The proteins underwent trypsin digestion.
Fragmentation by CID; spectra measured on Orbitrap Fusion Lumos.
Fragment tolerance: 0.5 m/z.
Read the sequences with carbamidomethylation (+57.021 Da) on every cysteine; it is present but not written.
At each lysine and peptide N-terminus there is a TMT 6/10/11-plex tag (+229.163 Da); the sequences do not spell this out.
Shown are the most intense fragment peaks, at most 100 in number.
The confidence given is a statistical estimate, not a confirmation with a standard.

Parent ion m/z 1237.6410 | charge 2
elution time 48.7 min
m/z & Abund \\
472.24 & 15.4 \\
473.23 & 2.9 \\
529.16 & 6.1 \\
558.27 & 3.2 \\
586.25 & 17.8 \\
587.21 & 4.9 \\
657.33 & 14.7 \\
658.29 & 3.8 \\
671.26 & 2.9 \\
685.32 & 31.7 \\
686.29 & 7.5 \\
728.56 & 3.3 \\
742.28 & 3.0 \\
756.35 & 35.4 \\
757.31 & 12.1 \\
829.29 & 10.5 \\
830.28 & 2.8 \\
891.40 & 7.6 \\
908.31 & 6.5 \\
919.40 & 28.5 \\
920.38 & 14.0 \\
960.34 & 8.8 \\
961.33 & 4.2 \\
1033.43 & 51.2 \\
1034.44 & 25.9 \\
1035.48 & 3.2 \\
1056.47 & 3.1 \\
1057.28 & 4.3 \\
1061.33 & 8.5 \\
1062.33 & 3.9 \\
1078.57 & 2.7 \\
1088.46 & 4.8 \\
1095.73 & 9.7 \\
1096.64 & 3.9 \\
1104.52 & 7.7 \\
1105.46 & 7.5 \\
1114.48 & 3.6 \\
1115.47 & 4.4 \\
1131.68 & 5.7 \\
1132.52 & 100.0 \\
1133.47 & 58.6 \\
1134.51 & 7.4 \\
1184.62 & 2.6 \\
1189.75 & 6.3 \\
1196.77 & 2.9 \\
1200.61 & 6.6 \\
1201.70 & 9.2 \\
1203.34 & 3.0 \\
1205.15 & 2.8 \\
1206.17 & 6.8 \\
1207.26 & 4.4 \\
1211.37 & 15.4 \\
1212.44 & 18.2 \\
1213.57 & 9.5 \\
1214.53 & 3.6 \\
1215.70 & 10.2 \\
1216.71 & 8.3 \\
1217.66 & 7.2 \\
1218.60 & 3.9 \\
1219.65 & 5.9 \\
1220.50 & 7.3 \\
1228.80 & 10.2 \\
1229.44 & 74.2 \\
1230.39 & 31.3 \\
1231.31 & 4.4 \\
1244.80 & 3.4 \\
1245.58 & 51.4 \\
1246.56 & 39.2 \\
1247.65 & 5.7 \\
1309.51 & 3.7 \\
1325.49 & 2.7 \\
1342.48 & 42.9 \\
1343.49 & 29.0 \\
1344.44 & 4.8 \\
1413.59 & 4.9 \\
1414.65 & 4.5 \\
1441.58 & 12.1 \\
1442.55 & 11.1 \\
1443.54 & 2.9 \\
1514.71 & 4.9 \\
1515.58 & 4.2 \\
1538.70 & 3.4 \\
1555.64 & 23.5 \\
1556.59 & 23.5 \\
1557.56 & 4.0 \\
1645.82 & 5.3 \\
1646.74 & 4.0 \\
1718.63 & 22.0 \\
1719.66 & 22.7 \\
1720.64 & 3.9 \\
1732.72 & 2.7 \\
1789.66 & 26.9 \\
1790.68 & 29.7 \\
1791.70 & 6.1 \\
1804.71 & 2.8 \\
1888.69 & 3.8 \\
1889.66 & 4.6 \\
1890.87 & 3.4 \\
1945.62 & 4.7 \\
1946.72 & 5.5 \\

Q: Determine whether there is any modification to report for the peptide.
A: No, none to report.

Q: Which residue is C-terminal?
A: Arginine, R.

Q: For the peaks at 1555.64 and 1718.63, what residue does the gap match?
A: The spacing comes out at 162.99. That corresponds to tyrosine (Y), residue mass 163.06.

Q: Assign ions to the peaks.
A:
m/z 671.26: y5
m/z 742.28: y6 +A
m/z 829.29: y7 +S
m/z 960.34: y8 +M
m/z 1061.33: y9 +T
m/z 1229.44: y11 +PA
m/z 1342.48: y12 +I
m/z 1441.58: y13 +V
m/z 1555.64: y14 +N
m/z 1718.63: y15 +Y
m/z 1789.66: y16 +A
m/z 472.24: b2 +LE
m/z 529.16: b3 +G
m/z 586.25: b4 +G
m/z 685.32: b5 +V
m/z 756.35: b6 +A
m/z 919.40: b7 +Y
m/z 1033.43: b8 +N
m/z 1132.52: b9 +V
m/z 1245.58: b10 +I
m/z 1413.59: b12 +PA
m/z 1514.71: b13 +T
m/z 1645.82: b14 +M
m/z 1732.72: b15 +S
m/z 1890.87: b17 +AS
m/z 1211.37: y11-H2O
m/z 1212.44: y11-NH3
m/z 1538.70: y14-NH3
m/z 558.27: a4
m/z 657.33: a5
m/z 891.40: a7
m/z 1104.52: a9
m/z 1228.80: p-H2O++
m/z 473.23: b2 M+1
m/z 587.21: b4 M+1
m/z 686.29: b5 M+1
m/z 757.31: b6 M+1
m/z 830.28: y7 M+1
m/z 920.38: b7 M+1
m/z 961.33: y8 M+1
m/z 1034.44: b8 M+1
m/z 1062.33: y9 M+1
m/z 1133.47: b9 M+1
m/z 1213.57: y11-NH3 M+1
m/z 1230.39: y11 M+1
m/z 1246.56: b10 M+1
m/z 1343.49: y12 M+1
m/z 1414.65: b12 M+1
m/z 1442.55: y13 M+1
m/z 1515.58: b13 M+1
m/z 1556.59: y14 M+1
m/z 1646.74: b14 M+1
m/z 1719.66: y15 M+1
m/z 1790.68: y16 M+1

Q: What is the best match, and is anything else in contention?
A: LEGGVAYNVIPATMSASFDFR
P(correct): 99%

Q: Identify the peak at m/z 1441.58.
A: For m/z 1441.58, the assignment is y13: the last 13 residues (VIPATMSASFDFR), charge 1+.